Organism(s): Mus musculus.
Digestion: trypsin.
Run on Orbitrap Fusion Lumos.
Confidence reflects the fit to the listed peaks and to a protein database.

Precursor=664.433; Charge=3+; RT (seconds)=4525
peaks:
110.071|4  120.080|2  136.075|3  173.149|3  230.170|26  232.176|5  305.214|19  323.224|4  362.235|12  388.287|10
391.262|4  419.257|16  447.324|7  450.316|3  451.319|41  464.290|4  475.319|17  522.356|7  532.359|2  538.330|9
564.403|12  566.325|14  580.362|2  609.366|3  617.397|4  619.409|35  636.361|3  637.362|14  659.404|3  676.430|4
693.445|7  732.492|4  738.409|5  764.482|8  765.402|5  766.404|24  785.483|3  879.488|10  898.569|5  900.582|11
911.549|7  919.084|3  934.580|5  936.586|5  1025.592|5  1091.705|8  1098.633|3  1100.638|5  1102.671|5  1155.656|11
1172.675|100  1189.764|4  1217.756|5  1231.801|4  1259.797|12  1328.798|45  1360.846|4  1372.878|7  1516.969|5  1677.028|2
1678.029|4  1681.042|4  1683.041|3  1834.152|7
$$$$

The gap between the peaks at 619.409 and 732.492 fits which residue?
The spacing of 113.083 matches leucine or isoleucine (L/I), whose residue mass is 113.084.

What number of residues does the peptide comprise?
11 residues in total.

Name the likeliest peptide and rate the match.
[+304.2071]-GLPSK[+304.2071]PALPAK[+304.2071]
Confidence: 99%

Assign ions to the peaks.
cleaved tag (305.214), b1 (362.235), a2 (447.324), y1 (451.319), b2 (475.319), y2 (522.356), int PSK[+304.2071] (617.397), y3 (619.409), b4 (659.404), y4 (732.492), int PSK[+304.2071]PA (785.483), int PSK[+304.2071]PAL (898.569), y6 (900.582), b5 (1091.705), a7 (1231.801), b7 (1259.797), b8 (1372.878), y9 (1516.969)

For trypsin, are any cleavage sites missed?
None.

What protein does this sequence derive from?
182 kDa tankyrase-1-binding protein (Tnks1bp1, P58871), residues 46 to 56.